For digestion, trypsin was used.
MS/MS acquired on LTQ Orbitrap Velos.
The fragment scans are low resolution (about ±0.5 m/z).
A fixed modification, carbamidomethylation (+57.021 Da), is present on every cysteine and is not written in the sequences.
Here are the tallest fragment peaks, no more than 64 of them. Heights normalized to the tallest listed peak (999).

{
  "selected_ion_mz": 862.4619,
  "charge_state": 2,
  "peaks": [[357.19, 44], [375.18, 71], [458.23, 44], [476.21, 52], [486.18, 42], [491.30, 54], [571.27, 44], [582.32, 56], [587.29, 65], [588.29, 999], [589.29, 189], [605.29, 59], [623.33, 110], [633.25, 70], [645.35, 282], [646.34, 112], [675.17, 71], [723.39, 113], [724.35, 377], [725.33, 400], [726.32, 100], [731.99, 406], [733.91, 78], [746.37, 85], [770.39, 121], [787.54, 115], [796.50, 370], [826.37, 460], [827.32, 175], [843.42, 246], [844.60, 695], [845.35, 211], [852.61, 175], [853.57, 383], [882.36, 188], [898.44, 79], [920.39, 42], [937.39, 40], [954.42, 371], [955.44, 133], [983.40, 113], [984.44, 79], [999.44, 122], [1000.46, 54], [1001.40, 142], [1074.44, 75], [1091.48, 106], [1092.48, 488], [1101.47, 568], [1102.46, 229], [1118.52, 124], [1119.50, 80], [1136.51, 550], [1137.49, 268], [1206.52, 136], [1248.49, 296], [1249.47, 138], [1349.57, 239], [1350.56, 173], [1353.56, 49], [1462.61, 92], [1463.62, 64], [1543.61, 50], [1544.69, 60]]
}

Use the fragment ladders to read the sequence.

The precursor sits at m/z 862.4619 with charge 2+, so the neutral mass is 1722.909 Da.

With water plus a proton (19.018) as the starting point, the y ladder from the C-terminus reads:
y? 491.30: +472.28 = residues left unassigned
y? 588.29: +96.99 = P
y? 725.33: +137.04 = H
y? 826.37: +101.04 = T
y? 954.42: +128.05 = K/Q
y? 1101.47: +147.05 = F
y? 1248.49: +147.02 = F
y? 1349.57: +101.08 = T
y? 1462.61: +113.04 = L/I
Delta (MH+ - last y): 261.31 = tentatively C(+57.02) + T, or F + N, or M(+15.99) + N, order unknown

b fragments, read from the N-terminus, starting with one proton (1.007):
b? 375.18: +374.17 = residues left unassigned
b? 476.21: +101.03 = T
b? 623.33: +147.12 = F
b? 770.39: +147.06 = F
b? 898.44: +128.05 = K/Q
b? 999.44: +101.00 = T
b? 1136.51: +137.07 = H
b? 1543.61: +407.10 = residues left unassigned
How far from the last b ion to MH+ minus water? 162.30 = residues left unassigned

Across the two ladders, b 1543.61 to the complement of y 491.30: 309.99 = tentatively F + Y, or M(+15.99) + Y, order unknown

The steps fix [261.31]LTFF(K/Q)THP[309.99][162.30], where a mass stands for residues that they leave open. I and L are not distinguished.

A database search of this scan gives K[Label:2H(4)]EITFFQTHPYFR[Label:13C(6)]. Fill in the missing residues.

- K[Label:2H(4)]E: calculated 261.163, observed 261.31
- YF: calculated 310.132, observed 309.99
- R[Label:13C(6)]: calculated 162.121, observed 162.30
Peptide mass: 1722.913 Da (calculated).

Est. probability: 0.99
Peak annotations: {"b3-H2O": 357.19, "b3": 375.18, "b4-H2O": 458.23, "b4": 476.21, "y3": 491.30, "y4-NH3": 571.27, "y4": 588.29, "y4 13C": 589.29, "b5-H2O": 605.29, "b5": 623.33, "y10(2+)": 675.17, "y5": 725.33, "y5 13C": 726.32, "y11(2+)": 731.99, "b6": 770.39, "y12-H2O(2+)": 787.54, "y12(2+)": 796.50, "y6": 826.37, "y6 13C": 827.32, "precursor-H2O(2+)": 853.57, "b7": 898.44, "y7-NH3": 937.39, "y7": 954.42, "y7 13C": 955.44, "b8": 999.44, "b8 13C": 1000.46, "y8": 1101.47, "y8 13C": 1102.46, "b9-H2O": 1118.52, "b9": 1136.51, "b9 13C": 1137.49, "y9": 1248.49, "y9 13C": 1249.47, "y10": 1349.57, "y10 13C": 1350.56, "y11": 1462.61, "y11 13C": 1463.62, "b12": 1543.61, "b12 13C": 1544.69}